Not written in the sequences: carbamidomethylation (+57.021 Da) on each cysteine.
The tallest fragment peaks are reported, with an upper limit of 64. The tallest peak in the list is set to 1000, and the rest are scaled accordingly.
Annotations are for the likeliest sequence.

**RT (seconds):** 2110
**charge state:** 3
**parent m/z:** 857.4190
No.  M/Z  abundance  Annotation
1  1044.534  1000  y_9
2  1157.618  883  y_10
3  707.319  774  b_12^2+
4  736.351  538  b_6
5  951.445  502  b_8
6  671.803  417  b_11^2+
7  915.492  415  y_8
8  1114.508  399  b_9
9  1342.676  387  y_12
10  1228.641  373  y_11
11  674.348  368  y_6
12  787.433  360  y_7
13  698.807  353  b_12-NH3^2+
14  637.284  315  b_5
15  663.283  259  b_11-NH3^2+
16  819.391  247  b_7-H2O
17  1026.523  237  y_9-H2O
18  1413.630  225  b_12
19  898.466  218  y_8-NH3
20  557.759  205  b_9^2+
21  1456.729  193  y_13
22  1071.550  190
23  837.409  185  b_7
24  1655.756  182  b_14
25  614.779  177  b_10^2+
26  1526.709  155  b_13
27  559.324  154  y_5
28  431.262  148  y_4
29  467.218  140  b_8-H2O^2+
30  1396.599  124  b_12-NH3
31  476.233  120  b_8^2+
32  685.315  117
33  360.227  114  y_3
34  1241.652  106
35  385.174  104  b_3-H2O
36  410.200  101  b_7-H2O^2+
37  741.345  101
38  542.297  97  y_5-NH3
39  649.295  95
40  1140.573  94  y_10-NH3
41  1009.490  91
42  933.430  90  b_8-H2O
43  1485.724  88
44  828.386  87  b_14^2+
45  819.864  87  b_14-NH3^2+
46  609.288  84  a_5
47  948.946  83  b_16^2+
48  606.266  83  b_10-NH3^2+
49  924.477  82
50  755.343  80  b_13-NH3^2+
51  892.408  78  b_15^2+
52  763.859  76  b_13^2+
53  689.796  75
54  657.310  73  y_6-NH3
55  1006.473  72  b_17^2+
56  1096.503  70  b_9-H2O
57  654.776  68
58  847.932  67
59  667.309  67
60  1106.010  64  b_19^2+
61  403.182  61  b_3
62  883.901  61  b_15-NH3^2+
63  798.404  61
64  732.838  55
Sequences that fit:
* HHQAYVTNYNNALEQLDQAVNK 99%
Modified residues: none
Elemental formula: C111H168N34O37
Matched intensity: 90%
Observed mass: 2569.235 Da

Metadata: The sample material stems from Arabidopsis thaliana. Cleavage enzyme: trypsin. The spectra were recorded on Q Exactive.